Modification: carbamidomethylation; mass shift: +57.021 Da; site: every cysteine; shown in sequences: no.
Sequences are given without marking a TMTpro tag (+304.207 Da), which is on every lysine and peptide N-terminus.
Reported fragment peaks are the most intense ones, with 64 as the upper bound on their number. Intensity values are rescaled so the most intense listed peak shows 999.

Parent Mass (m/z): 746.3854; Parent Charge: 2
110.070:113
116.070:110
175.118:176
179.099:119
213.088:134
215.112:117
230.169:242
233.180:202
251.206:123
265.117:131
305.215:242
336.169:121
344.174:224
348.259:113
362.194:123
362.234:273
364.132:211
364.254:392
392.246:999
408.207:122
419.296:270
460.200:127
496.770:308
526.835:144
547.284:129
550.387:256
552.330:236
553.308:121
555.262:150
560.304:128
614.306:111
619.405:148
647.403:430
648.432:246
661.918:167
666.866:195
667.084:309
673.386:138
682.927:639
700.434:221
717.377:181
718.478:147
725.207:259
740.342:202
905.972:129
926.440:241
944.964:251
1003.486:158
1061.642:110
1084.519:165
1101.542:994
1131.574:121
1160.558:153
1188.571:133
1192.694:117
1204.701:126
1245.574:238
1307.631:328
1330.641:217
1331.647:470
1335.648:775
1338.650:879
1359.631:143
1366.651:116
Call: SPPSCIGQWR, 90%
Elemental formula: C59[13C]7H103N17[15N]2O18S | Bond coverage: 5 of 9 | Protein match: UMP-CMP kinase 2, mitochondrial (CMPK2, Q5EBM0) | Position in protein: 283-292 | Taxon: Homo sapiens
Interpreted peaks: 175.118 = y1 | 1003.486 = y8 | 392.246 = b1 | 673.386 = b4 | 1131.574 = b8 | 344.174 = y2-NH3 | 364.254 = a1 | 305.215 = tag ion

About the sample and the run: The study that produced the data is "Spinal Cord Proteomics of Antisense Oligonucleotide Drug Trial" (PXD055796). The sample comes from Homo sapiens. Conditions of this sample: run type: fraction series; material: spinal cord tissue; extract: high-pH reversed-phase peptide fraction; fraction: 86. Digestion enzyme: trypsin. Mass spectrometer: Orbitrap Astral. Fragmentation method: HCD.